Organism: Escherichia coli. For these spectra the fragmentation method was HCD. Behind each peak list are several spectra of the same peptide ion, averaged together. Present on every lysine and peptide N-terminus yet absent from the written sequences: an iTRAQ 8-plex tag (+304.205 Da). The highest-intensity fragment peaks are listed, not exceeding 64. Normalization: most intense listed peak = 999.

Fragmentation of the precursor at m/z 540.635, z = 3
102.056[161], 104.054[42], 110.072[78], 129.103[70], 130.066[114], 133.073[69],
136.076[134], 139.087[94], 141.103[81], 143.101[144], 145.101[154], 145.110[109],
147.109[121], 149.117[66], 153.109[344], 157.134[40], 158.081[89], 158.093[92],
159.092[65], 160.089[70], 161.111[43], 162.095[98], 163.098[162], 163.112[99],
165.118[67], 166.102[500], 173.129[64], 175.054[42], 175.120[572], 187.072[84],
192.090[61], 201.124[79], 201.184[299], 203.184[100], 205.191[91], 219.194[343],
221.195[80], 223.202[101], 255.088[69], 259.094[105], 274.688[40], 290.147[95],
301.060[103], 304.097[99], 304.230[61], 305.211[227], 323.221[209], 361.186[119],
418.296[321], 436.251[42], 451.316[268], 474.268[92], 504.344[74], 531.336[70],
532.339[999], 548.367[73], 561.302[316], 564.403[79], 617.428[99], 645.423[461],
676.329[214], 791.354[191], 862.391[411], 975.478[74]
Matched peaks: y1 at 175.120 | y2 at 290.147 | y3 at 361.186 | y4 at 474.268 | y5 at 561.302 | y6 at 676.329 | y7 at 791.354 | y8 at 862.391 | y9 at 975.478 | b1 at 418.296 | b2 at 532.339 | b3 at 645.423 | y1-NH3 at 158.093 | a2 at 504.344 | a3 at 617.428 | int(SL-CO) at 173.129 | int(AD) at 187.072 | int(SL) at 201.124 | intact tag at 305.211
Call: LNLLADDSLADR (confident)
Monoisotopic mass: 1618.8833 Da | Backbone bonds with an ion: 11 of 11 | Protein match: Chromosome partition protein MukB (mukB, P22523) | Taxon: Escherichia coli | Order not shown by the fragments: none